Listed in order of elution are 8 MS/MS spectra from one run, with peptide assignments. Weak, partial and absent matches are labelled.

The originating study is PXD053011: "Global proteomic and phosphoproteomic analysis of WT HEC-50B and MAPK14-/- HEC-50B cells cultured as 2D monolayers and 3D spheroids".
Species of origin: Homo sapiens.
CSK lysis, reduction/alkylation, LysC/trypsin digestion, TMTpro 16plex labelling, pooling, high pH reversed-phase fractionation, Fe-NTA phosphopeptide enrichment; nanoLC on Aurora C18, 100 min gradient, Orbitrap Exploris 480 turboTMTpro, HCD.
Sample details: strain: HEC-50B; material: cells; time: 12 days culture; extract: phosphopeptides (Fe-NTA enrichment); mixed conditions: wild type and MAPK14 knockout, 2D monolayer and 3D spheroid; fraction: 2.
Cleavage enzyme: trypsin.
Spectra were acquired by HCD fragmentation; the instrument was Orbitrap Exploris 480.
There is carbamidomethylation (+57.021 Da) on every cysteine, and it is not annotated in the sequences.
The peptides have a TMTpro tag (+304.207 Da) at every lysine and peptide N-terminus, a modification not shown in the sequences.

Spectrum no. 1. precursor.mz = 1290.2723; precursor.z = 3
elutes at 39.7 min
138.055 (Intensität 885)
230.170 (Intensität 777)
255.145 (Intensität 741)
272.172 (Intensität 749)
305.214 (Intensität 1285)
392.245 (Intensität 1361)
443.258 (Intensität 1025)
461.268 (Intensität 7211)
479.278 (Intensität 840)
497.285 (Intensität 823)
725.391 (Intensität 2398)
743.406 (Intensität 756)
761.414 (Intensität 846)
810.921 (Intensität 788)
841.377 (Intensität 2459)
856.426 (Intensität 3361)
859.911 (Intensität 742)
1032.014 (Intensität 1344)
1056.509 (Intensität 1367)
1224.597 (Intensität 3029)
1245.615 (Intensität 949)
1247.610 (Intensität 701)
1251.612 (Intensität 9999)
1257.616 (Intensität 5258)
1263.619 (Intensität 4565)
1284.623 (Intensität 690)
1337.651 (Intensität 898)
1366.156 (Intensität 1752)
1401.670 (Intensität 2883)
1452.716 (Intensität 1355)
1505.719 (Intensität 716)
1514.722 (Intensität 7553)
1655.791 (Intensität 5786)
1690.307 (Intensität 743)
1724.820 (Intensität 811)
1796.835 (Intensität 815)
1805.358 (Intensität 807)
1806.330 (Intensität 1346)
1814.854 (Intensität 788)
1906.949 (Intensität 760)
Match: SS[+79.9663]PGQPEAGPEGAQERPSQAAPAVEAEGPGSSQAPR, probability 0.90
Matched intensity: 64%
Ion assignments:
  272.172 y(2)
  856.426 y(9)
  1056.509 y(11)
  1284.623 y(13)
  1452.716 y(15)
  1906.949 y(20)
  1032.014 y(21)^2
  1224.597 y(25)^2
  1337.651 y(27)^2
  1366.156 y(28)^2
  1401.670 y(29)^2
  1514.722 y(31)^2
  1655.791 y(34)^2
  392.245 b(1)
  841.377 b(5)
  255.145 y(2)-NH3
  1505.719 y(16)-H2O
  1690.307 y(35)-H3PO4^2
  461.268 b(2)-H3PO4
  743.406 b(5)-H3PO4
  1257.616 precursor-H3PO4^3
  305.214 cleaved tag

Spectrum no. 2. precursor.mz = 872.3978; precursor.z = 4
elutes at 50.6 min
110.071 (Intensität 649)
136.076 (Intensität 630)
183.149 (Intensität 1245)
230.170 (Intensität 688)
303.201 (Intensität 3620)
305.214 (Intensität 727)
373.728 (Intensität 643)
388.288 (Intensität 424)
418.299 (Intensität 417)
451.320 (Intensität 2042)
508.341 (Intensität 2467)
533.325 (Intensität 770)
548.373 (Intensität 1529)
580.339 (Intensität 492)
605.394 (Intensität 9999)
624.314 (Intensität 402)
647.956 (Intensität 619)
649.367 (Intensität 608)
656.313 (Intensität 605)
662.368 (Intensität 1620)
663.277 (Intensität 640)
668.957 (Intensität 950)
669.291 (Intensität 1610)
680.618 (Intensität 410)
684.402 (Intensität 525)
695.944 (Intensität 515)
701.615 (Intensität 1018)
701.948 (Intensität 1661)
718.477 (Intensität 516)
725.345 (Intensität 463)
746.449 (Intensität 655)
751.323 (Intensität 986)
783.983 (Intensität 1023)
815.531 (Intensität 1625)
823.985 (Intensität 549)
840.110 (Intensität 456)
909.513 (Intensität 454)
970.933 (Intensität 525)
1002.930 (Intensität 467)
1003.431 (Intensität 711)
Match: GRLDSSEM[+15.9949]DHS[+79.9663]ENEDYTMSSPLPGK, probability 0.50; else GRLDSSEM[+15.9949]DHSENEDYTMSS[+79.9663]PLPGK, probability 0.20; else GRLDSSEM[+15.9949]DHSENEDYTMS[+79.9663]SPLPGK, probability 0.05
The doubt is over which residue is modified.
Ion assignments (top candidate):
  451.320 y(1)
  508.341 y(2)
  605.394 y(3)
  303.201 y(3)^2
  718.477 y(4)
  815.531 y(5)
  746.449 b(4)
  373.728 b(4)^2
  656.313 b(9)^2
  663.277 b(14)^3
  701.615 b(15)^3
  1002.930 b(15)-H3PO4^2
  110.071 imm(H)
  136.076 imm(Y)
  305.214 cleaved tag
  701.948 b(15)^3 13C
  1003.431 b(15)-H3PO4^2 13C

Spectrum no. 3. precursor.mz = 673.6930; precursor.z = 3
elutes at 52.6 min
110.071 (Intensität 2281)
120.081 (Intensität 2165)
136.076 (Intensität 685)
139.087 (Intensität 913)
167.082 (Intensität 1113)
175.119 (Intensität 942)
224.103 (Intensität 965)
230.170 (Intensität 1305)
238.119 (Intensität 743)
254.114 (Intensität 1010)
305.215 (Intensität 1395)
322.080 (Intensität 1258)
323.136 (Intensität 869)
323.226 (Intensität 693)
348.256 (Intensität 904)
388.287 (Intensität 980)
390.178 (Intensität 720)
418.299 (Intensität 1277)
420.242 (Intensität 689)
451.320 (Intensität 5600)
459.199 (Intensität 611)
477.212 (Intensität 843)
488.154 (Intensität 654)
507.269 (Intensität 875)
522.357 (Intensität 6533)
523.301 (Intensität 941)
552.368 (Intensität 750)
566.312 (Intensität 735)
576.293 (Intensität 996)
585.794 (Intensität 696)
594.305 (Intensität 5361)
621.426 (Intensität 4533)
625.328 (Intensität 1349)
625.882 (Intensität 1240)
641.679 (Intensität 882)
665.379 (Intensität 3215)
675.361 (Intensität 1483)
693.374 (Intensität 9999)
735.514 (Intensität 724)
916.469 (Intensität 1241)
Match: DSSVPGS[+79.9663]PSSIVAK, probability 0.85; else DSSVPGSPS[+79.9663]SIVAK, probability 0.05
The doubt is over which residue is modified.
Matched intensity: 63%
Ion assignments (top candidate):
  451.320 y(1)
  522.357 y(2)
  621.426 y(3)
  420.242 b(1)
  507.269 b(2)
  594.305 b(3)
  693.374 b(4)
  576.293 b(3)-H2O
  675.361 b(4)-H2O
  916.469 b(7)-H3PO4
  566.312 a(3)
  665.379 a(4)
  322.080 PGS[+79.9663] internal
  305.215 cleaved tag

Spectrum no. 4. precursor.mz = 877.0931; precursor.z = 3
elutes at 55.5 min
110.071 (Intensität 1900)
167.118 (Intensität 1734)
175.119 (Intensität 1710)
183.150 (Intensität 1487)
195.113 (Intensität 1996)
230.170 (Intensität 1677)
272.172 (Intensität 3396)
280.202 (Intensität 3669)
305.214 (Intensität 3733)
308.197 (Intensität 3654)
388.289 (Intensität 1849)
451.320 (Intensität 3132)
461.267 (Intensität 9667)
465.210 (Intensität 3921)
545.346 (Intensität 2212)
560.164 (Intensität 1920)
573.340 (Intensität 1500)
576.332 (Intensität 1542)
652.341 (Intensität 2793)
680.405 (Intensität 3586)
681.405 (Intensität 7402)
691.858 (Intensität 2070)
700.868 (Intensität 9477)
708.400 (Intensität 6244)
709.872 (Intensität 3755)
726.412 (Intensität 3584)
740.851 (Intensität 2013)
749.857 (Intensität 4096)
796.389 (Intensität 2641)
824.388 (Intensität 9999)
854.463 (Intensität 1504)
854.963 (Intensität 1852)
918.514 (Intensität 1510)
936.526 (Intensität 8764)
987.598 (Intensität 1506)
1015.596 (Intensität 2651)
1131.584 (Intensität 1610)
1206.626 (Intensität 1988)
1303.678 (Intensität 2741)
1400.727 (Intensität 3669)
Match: SS[+79.9663]PPAPPLPPGSGS[+79.9663]PGTPQALPR, probability 0.70; else S[+79.9663]SPPAPPLPPGSGS[+79.9663]PGTPQALPR, probability 0.10; else SS[+79.9663]PPAPPLPPGS[+79.9663]GSPGTPQALPR, probability 0.05
The doubt is over which residue is modified.
Ion assignments (top candidate):
  175.119 y(1)
  272.172 y(2)
  681.405 y(6)
  936.526 y(9)
  749.857 y(15)^2
  824.388 b(5)
  1131.584 b(8)
  918.514 y(9)-H2O
  1206.626 y(13)-H3PO4
  1303.678 y(14)-H3PO4
  652.341 y(14)-H3PO4^2
  1400.727 y(15)-H3PO4
  700.868 y(15)-H3PO4^2
  740.851 y(15)-H2O^2
  854.463 y(18)-H3PO4^2
  461.267 b(2)-H3PO4
  726.412 b(5)-H3PO4
  796.389 a(5)
  167.118 PP-CO internal
  195.113 PP internal
  308.197 PPL internal
  573.340 PPAPPL internal
  305.214 cleaved tag
  854.963 y(18)-H3PO4^2 13C

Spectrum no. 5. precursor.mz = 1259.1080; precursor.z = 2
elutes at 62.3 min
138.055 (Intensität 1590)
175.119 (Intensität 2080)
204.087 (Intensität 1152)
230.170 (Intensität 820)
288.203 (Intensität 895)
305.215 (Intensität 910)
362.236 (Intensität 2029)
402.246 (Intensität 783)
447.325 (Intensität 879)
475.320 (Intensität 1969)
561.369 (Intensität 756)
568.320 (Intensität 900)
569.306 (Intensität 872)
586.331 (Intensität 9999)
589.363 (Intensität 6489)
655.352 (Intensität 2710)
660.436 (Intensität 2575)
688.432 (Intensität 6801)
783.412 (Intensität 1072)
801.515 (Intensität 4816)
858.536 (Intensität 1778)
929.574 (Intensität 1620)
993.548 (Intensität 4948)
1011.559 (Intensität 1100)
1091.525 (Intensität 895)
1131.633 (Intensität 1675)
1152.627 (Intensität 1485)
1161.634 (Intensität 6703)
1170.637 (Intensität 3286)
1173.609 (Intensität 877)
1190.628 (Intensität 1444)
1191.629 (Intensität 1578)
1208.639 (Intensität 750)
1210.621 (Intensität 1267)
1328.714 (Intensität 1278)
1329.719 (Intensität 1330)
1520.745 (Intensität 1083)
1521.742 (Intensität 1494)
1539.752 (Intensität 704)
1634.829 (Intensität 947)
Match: GLNVIGASDQS[+79.9663]PLQS[+79.9663]PSNLR, probability 0.90; else GLNVIGAS[+79.9663]DQSPLQS[+79.9663]PSNLR, probability 0.05
The doubt is over which residue is modified.
Matched intensity: 70%
Ion assignments (top candidate):
  175.119 y(1)
  288.203 y(2)
  402.246 y(3)
  586.331 y(5)
  1091.525 y(9)
  362.236 b(1)
  475.320 b(2)
  589.363 b(3)
  688.432 b(4)
  801.515 b(5)
  858.536 b(6)
  929.574 b(7)
  1131.633 b(9)
  568.320 y(5)-H2O
  569.306 y(5)-NH3
  655.352 y(6)-H3PO4
  783.412 y(7)-H3PO4
  993.548 y(9)-H3PO4
  1328.714 b(11)-H3PO4
  447.325 a(2)
  561.369 a(3)
  660.436 a(4)
  305.215 cleaved tag
  1329.719 b(11)-H3PO4 13C

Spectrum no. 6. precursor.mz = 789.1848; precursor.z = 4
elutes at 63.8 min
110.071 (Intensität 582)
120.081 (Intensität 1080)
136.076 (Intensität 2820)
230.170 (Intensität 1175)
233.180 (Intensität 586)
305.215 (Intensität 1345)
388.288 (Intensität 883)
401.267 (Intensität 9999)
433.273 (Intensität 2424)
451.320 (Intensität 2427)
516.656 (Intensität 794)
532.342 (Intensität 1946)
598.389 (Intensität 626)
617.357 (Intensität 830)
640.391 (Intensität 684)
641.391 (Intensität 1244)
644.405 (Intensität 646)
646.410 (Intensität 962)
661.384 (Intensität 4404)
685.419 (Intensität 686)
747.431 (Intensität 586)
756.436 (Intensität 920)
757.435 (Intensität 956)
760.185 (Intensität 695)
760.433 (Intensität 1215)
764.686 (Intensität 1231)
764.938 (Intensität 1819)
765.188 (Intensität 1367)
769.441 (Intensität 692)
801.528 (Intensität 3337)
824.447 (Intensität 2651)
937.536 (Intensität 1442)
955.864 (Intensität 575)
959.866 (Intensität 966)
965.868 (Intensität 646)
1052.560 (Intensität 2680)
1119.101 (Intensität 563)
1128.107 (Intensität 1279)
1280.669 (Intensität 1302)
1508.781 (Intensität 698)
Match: QVEYLDLDLDSGKST[+79.9663]PPRK, probability 0.65; else QVEYLDLDLDS[+79.9663]GKSTPPRK, probability 0.20; else QVEYLDLDLDSGKS[+79.9663]TPPRK, probability 0.10
The doubt is over which residue is modified.
Ion assignments (top candidate):
  451.320 y(1)
  801.528 y(4)
  401.267 y(4)^2
  433.273 b(1)
  532.342 b(2)
  661.384 b(3)
  824.447 b(4)
  937.536 b(5)
  1052.560 b(6)
  1280.669 b(8)
  1508.781 b(10)
  1128.107 b(15)-H3PO4^2
  764.686 precursor-H3PO4^4
  136.076 imm(Y)
  305.215 cleaved tag
  764.938 precursor-H3PO4^4 13C
  765.188 precursor-H3PO4^4 13C2

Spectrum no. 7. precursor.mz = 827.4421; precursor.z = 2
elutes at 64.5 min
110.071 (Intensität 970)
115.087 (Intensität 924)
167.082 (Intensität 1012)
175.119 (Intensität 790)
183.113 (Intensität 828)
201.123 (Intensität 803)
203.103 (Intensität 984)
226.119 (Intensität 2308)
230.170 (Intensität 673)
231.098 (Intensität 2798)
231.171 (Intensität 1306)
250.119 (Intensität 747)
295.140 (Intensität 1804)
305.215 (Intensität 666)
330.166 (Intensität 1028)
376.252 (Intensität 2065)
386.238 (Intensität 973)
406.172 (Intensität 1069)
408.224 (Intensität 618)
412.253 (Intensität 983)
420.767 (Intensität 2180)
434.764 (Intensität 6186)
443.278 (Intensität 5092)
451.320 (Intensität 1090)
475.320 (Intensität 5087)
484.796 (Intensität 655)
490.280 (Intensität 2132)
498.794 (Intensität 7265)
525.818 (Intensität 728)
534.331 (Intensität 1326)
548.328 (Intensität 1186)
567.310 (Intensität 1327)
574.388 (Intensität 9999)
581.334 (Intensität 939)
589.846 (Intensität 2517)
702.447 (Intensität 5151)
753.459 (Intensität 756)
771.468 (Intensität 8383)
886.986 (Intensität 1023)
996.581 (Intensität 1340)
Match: AVVQS[+79.9663]PQVTEVL, probability 0.99
Matched intensity: 40%
Ion assignments:
  231.171 y(2)
  376.252 b(1)
  475.320 b(2)
  574.388 b(3)
  702.447 b(4)
  771.468 b(5)-H3PO4
  996.581 b(7)-H3PO4
  330.166 VTE internal
  305.215 cleaved tag

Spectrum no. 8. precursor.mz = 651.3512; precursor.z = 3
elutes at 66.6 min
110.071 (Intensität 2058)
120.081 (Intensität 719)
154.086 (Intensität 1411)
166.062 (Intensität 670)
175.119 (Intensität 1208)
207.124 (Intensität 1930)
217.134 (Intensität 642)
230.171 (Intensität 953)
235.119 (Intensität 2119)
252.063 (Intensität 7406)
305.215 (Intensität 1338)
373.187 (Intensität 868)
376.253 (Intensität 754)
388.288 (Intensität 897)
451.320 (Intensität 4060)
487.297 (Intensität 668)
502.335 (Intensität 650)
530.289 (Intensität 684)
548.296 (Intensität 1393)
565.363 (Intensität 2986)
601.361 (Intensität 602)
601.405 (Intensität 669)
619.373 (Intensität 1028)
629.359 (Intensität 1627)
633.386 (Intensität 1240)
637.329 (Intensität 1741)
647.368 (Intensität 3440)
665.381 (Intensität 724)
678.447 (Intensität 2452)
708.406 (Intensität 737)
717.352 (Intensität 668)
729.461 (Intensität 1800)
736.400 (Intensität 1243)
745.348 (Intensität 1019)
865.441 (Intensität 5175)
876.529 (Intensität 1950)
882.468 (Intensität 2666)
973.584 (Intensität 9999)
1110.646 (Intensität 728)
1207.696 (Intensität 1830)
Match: SS[+79.9663]SVPHPFQVTLLR, probability 0.45; else SSS[+79.9663]VPHPFQVTLLR, probability 0.25; else S[+79.9663]SSVPHPFQVTLLR, probability 0.25
The doubt is over which residue is modified.
Ion assignments (top candidate):
  175.119 y(1)
  502.335 y(4)
  601.405 y(5)
  729.461 y(6)
  876.529 y(7)
  973.584 y(8)
  487.297 y(8)^2
  1110.646 y(9)
  1207.696 y(10)
  745.348 b(4)
  548.296 b(3)-H3PO4
  647.368 b(4)-H3PO4
  717.352 b(10)-NH3^2
  373.187 PFQ internal
  110.071 imm(H)
  120.081 imm(F)
  305.215 cleaved tag